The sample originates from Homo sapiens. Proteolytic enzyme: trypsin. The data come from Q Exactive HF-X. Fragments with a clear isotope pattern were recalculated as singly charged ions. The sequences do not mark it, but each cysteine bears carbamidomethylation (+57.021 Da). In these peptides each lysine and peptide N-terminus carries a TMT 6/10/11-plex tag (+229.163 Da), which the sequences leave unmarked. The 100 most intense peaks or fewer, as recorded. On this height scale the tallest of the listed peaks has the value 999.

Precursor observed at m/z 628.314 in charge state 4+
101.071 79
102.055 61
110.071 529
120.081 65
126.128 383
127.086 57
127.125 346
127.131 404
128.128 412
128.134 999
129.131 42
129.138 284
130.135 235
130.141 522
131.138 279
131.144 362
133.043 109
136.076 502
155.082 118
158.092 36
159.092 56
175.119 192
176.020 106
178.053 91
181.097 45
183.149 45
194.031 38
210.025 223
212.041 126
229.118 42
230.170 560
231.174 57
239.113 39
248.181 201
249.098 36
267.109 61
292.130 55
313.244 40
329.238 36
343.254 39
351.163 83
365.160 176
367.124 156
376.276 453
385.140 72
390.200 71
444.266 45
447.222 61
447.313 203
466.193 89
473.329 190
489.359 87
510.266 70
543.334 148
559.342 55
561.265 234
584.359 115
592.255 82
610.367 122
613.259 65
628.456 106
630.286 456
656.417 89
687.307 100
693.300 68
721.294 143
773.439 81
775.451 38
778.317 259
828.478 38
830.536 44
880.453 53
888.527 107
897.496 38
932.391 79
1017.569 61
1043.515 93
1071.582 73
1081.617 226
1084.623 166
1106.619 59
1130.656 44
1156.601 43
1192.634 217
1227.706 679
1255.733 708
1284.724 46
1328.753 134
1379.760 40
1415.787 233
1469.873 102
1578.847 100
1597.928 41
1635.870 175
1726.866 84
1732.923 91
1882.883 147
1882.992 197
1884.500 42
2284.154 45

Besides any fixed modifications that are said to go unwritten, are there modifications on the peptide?
Modifications to report: none.

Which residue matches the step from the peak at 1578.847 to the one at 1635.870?
Observed difference: 57.023. Matching residue: glycine (G). Residue mass: 57.021.

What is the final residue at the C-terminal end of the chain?
Arginine, symbol R.

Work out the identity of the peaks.
175.119 = y1+ +R; 888.527 = y6+; 1017.569 = y7+ +E; 1130.656 = y8+ +L; 1227.706 = y9+ +P; 1328.753 = y10+ +T; 1415.787 = y11+ +S; 1578.847 = y12+ +Y; 1635.870 = y13+ +G; 1732.923 = y14+ +P; 390.200 = b1+ +C; 447.222 = b2+ +G; 561.265 = b3+ +N; 721.294 = b4+ +C; 778.317 = b5+ +G; 932.391 = b7+ +PG; 158.092 = y1-NH3+; 693.300 = a4+; 102.055 = imm(E); 133.043 = imm(C(cam)); 136.076 = imm(Y); 230.170 = tag ion; 126.128 = reporter ion; 127.125 = reporter ion; 127.131 = reporter ion; 128.128 = reporter ion; 128.134 = reporter ion; 129.131 = reporter ion; 129.138 = reporter ion; 130.135 = reporter ion; 130.141 = reporter ion; 131.138 = reporter ion; 131.144 = reporter ion; 231.174 = tag ion isotope

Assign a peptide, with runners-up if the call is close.
CGNCGPGYSTPLEAMKGPR
Assignment confidence: high, 99%

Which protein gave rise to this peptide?
Methanethiol oxidase (SELENBP1, Q13228), residues 5 to 23.